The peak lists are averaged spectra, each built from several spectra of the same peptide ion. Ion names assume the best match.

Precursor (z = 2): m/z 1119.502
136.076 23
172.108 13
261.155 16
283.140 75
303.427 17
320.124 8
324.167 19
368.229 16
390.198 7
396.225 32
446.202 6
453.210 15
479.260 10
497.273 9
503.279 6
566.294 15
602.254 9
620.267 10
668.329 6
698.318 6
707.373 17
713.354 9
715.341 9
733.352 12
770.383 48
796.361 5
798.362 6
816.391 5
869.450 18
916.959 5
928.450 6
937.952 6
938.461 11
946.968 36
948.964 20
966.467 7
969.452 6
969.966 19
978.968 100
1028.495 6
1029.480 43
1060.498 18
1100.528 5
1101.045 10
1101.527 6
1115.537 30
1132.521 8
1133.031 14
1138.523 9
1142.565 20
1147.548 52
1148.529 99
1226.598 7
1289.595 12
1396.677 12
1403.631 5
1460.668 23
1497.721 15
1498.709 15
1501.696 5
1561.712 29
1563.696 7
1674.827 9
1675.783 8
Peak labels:
136.076 imm Y
261.155 y3
320.124 b3-H2O
390.198 y4
503.279 y5
602.254 b6-H2O
620.267 b6
707.373 y7
715.341 b7-H2O
733.352 b7
816.391 b8-H2O
Possible peptides: {"SSYPGQITGNMIC[Phospho]VGFLEGGK": "90%"}
Modifications: phosphorylation on C13
Chemical formula: C94H149N24O33PS2
Share of listed intensity explained: 11%
Bonds covered: 6 of 20

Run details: Organism: Escherichia coli. Peptide fragmentation: HCD.